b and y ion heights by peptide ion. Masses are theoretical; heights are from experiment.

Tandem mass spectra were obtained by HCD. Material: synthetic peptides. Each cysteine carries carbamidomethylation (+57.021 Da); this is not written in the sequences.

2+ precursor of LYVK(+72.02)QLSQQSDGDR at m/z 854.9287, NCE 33
(175.119 33) y1 | (277.155 73) b2 | (347.167 57) y3 | (376.223 9) b3 | (462.194 5) y4 | (549.226 19) y5 | (576.339 10) b4 | (667.321 9) y11++ |
(677.285 19) y6 | (704.398 6) b5 | (805.344 18) y7 | (892.375 100) y8 | (1005.460 78) y9 | (1133.518 86) y10 | (1333.634 60) y11 | (1432.703 22) y12

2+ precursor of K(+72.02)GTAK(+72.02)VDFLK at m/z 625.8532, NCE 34
(147.113 70) y1 | (258.145 59) b2 | (260.197 30) y2 | (359.193 54) b3 | (407.265 43) y3 | (422.724 2) b7++ | (430.230 25) b4 | (446.761 2) y7++ |
(497.284 6) y8++ | (522.292 52) y4 | (621.361 54) y5 | (630.346 14) b5 | (729.414 6) b6 | (821.477 94) y6 | (844.441 16) b7 | (892.514 59) y7 |
(991.509 3) b8 | (993.562 56) y8 | (1050.583 100) y9

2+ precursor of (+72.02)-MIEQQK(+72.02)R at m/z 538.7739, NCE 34
(175.119 31) y1 | (204.069 10) b1 | (316.180 2) y4++ | (317.153 13) b2 | (375.235 17) y2 | (437.243 1) y6++ | (446.196 2) b3 | (503.294 29) y3 |
(631.352 58) y4 | (760.395 100) y5 | (873.479 26) y6

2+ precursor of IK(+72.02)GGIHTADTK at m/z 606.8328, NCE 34
(147.113 13) y1 | (248.160 61) y2 | (314.207 29) b2 | (363.187 6) y3 | (371.229 6) b3 | (428.250 10) b4 | (434.225 8) y4 | (450.233 4) y9++ |
(535.272 15) y5 | (550.291 38) y10++ | (672.331 27) y6 | (678.393 7) b6 | (842.437 7) y8 | (850.478 4) b8 | (899.458 100) y9 | (965.505 28) b9 |
(1099.574 19) y10

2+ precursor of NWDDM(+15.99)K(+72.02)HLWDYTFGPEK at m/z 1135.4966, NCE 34
(147.113 24) y1 | (276.155 11) y2 | (301.130 18) b2 | (373.208 51) y3 | (416.156 6) b3 | (430.230 100) y4 | (531.183 12) b4 | (577.298 36) y5 |
(678.346 29) y6 | (841.409 34) y7 | (956.436 31) y8 | (1128.478 8) b8 | (1142.515 29) y9 | (1255.599 37) y10 | (1392.658 15) y11

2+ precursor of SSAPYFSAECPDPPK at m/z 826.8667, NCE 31
(147.113 39) y1 | (175.071 5) b2 | (244.166 100) y2 | (246.108 1) b3 | (341.218 95) y3 | (343.161 5) b4 | (456.245 1) y4 | (457.208 2) y8++ |
(506.225 7) b5 | (553.298 13) y5 | (574.258 1) y10++ | (653.293 3) b6 | (704.316 2) y12++ | (713.329 15) y6 | (740.325 2) b7 | (783.351 40) y14++ |
(842.371 6) y7 | (913.408 8) y8 | (1000.440 24) y9 | (1100.435 1) b10 | (1147.509 21) y10 | (1310.572 8) y11 | (1407.625 5) y12